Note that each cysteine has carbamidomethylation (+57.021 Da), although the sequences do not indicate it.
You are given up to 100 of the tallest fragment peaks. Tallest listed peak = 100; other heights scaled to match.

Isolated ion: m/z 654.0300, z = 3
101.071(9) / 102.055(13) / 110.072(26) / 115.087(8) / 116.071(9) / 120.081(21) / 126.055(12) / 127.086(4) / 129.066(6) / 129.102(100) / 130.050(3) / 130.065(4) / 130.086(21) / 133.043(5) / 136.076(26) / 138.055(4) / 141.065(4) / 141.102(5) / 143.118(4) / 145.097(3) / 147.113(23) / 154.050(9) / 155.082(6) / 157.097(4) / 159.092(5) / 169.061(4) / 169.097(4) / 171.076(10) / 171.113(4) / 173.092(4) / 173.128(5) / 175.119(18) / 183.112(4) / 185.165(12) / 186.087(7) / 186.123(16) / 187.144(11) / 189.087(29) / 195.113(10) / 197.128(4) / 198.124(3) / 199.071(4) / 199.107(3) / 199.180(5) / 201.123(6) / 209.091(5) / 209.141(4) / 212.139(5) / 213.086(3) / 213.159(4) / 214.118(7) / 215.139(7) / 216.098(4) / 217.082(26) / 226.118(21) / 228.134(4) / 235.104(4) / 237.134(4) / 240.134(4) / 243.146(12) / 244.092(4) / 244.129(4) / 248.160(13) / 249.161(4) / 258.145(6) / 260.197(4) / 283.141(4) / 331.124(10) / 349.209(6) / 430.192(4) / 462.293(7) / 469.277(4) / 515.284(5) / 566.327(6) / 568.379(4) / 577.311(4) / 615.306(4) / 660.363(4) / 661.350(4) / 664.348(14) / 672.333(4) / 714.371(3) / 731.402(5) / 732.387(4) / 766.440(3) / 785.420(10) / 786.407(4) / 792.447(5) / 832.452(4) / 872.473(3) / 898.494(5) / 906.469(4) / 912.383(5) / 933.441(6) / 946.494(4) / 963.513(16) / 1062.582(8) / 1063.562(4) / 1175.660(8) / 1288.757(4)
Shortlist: {"SENVNKLLVGNKSDLTTK": "99%"}
Chemical formula: C83H146N24O30
Calculated mass: 1959.0637 Da
Precursor error: +2.3 ppm
Matched intensity: 41%
Residues the ladder does not order: S1-E2, N5-K6, G10-N11
Peak assignments: {"102.055": "immonium E", "116.071": "y(2)-NH3++", "129.102": "y(1)-H2O", "130.086": "y(1)-NH3", "147.113": "y(1)", "189.087": "a(2)", "199.071": "b(2)-H2O", "217.082": "b(2)", "248.160": "y(2)", "331.124": "b(3)", "349.209": "y(3)", "430.192": "b(4)", "462.293": "y(4)", "577.311": "y(5)", "664.348": "y(6)", "672.333": "b(6)", "785.420": "b(7)", "792.447": "y(7)", "898.494": "b(8)", "946.494": "y(9)-NH3", "963.513": "y(9)", "1062.582": "y(10)", "1175.660": "y(11)", "1288.757": "y(12)"}

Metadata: The sample was obtained from Homo sapiens. Conditions of this sample: material: peripheral blood mononuclear cells; treatment: inflammatory stimulation plus dexamethasone; extract: cytoplasmic proteins. Precursors were fragmented using HCD.